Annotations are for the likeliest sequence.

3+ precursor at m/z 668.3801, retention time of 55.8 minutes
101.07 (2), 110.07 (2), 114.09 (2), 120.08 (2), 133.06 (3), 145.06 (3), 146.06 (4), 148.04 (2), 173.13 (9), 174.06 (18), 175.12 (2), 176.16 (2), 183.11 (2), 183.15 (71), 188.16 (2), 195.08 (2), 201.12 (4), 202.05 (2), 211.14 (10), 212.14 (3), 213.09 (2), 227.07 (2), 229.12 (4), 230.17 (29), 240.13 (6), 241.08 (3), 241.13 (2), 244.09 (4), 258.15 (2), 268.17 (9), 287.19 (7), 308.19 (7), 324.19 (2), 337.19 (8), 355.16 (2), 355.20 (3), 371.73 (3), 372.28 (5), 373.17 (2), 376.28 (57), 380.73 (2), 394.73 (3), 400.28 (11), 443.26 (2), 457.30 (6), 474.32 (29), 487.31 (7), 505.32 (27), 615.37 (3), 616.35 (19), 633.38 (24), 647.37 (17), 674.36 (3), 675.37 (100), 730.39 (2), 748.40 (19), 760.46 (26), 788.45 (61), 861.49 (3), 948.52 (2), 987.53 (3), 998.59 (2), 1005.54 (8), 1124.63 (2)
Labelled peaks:
675.37	b4+
183.15	int. IP-CO
788.45	b5+
376.28	y1+
230.17	cleaved tag
505.32	y2+
760.46	a5+
633.38	y3+
616.35	y3-NH3+
748.40	y4+
647.37	a4+
400.28	b2+
211.14	int. IP
268.17	int. PIG
173.13	int. SL-CO
1005.54	y7+
287.19	b1+
487.31	y2-H2O+
308.19	y3-H2O++
457.30	b3+
240.13	int. IGS-H2O
372.28	a2+
201.12	int. SL
244.09	int. DQ
229.12	int. LD
615.37	y3-H2O+
861.49	y5+
987.53	y7-H2O+
355.20	int. PIGS
145.06	int. GS
373.17	int. GSLD
998.59	b7+
101.07	imm. Q
948.52	y6+
183.11	int. SL-H2O
258.15	int. IGS
1124.63	b9-H2O+
730.39	y4-H2O+
Call: [TMT6plex]-GIGW[Dioxidation]IPIGSLDQEK[TMT6plex]
Reliability: fairly high, 90%
Mods: a TMT 6/10/11-plex tag on the N-terminus, dioxidation on W4 and a TMT 6/10/11-plex tag on K14
Elemental formula: C85[13C]8H149N19[15N]2O27
Monoisotopic mass: 2002.1141 Da
Share of listed intensity explained: 84%
Backbone bonds with an ion: 12 of 13
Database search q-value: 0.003
Protein: Nebulin (Neb, A0A571BF58)
Location: 1197-1210
Organism: Mus musculus
Order taken from the database: P6-I7

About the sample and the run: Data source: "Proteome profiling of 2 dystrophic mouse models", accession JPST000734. Taxon: Mus musculus. Conditions of this sample: strain: C57BL/6 background; material: tibialis anterior muscle; health: mixed: healthy and Duchenne muscular dystrophy models; multiplexed genotypes: wild type, mdx, mdx52 (3 mice each); fraction: IEF fraction 48. Protein digestion was performed with trypsin. Spectra were acquired by HCD fragmentation; the instrument was Q Exactive.